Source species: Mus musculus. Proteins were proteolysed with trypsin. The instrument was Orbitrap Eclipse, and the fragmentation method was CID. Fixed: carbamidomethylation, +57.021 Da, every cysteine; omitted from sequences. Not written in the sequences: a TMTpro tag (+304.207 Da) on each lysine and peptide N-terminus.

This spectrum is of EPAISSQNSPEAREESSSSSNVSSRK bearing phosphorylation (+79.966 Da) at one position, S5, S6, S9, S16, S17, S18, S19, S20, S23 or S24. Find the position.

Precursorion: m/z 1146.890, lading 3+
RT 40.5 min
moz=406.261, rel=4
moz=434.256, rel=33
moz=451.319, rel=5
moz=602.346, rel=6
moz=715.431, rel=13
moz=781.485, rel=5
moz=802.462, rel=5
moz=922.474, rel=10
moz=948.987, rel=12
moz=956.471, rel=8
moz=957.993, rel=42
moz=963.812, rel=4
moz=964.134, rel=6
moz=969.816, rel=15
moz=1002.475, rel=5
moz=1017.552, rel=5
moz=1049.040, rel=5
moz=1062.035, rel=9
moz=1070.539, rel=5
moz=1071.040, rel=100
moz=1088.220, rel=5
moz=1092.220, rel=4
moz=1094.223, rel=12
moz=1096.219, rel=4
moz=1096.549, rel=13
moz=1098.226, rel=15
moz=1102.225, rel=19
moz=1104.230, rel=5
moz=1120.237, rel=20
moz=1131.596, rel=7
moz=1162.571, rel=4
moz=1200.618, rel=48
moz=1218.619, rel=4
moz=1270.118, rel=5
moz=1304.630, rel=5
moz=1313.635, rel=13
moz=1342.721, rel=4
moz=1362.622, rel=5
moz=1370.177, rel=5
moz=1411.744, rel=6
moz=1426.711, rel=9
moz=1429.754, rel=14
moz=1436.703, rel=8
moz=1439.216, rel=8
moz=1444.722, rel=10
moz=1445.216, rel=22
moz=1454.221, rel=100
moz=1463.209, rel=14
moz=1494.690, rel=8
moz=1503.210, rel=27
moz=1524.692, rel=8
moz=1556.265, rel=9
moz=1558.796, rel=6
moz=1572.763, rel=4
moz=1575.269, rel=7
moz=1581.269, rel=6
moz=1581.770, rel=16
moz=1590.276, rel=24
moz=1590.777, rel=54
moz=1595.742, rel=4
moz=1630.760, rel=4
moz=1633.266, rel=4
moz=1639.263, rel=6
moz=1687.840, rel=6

The site that agrees with b7 at 1017.552 and b8 at 1131.596 is S9 and not S6. The modification must be on S9, not on S5, to fit b5 at 802.462, b7 at 1017.552 and b8 at 1131.596. S9, not S16, is consistent with y15++ at 957.993, y17++ at 1071.040 and y11 at 1429.754. The modification is placed on S9, which gives EPAISSQNS(+79.97)PEAREESSSSSNVSSRK.

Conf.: 99%
Peak labels: a1 = 406.26, b1 = 434.26, y1 = 451.32, b3 = 602.35, b4 = 715.43, y4 = 781.49, b5 = 802.46, y14++ = 922.47, y15-H2O++ = 948.99, b15-H3PO4++ = 956.47, y15++ = 957.99, y25+++ = 1002.48, b7 = 1017.55, y17-H2O++ = 1062.04, y17++ = 1071.04, b8 = 1131.60, y19-H3PO4++ = 1162.57, b9-H3PO4 = 1200.62, y21-H3PO4++ = 1270.12, y22-H3PO4++ = 1313.64, y10 = 1342.72, y22++ = 1362.62, y23-H3PO4++ = 1370.18, y11-H2O = 1411.74, b11-H3PO4 = 1426.71, y11 = 1429.75, y25-H3PO4++ = 1454.22, b25++ = 1494.69, y25++ = 1503.21, b11 = 1524.69, y12 = 1558.80, y13 = 1687.84